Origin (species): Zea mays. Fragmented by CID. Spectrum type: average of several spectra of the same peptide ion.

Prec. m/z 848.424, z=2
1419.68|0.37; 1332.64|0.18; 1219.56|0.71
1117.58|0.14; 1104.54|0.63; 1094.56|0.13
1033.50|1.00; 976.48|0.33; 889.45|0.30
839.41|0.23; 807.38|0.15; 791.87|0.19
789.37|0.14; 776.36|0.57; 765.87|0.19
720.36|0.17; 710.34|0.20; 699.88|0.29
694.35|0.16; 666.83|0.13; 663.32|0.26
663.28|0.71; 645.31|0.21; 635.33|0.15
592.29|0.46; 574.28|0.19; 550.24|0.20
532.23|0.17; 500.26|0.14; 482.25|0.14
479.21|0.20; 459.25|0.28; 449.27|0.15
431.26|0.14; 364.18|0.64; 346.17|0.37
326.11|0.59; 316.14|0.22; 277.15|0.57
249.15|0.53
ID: LYSLDAGSIIHSLC[+57.0215]F - 0.99
Mods: carbamidomethylation on C14; Molecular formula: C77H118N18O23S; Calculated mass: 1694.8338 Da; Intensity explained: 85%; Bonds covered: 12 of 14; Residues whose order the peaks leave open: H11-L13
Fragment matches: a2 = 249.15; b2 = 277.15; SLD internal = 316.14; y2 = 326.11; b3-H2O = 346.17; b3 = 364.18; b4-H2O = 459.25; YSLD internal = 479.21; b5-H2O = 574.28; b5 = 592.29; a6 = 635.33; b6-H2O = 645.31; y5 = 663.28; b6 = 663.32; y12++ = 666.83; y13++ = 710.34; b14++ = 765.87; y6 = 776.36; b8-H2O = 789.37; y14++ = 791.87; b8 = 807.38; precursor-H2O++ = 839.41; y7 = 889.45; y8 = 976.48; y9 = 1033.50; y10 = 1104.54; y11 = 1219.56; y12 = 1332.64; y13 = 1419.68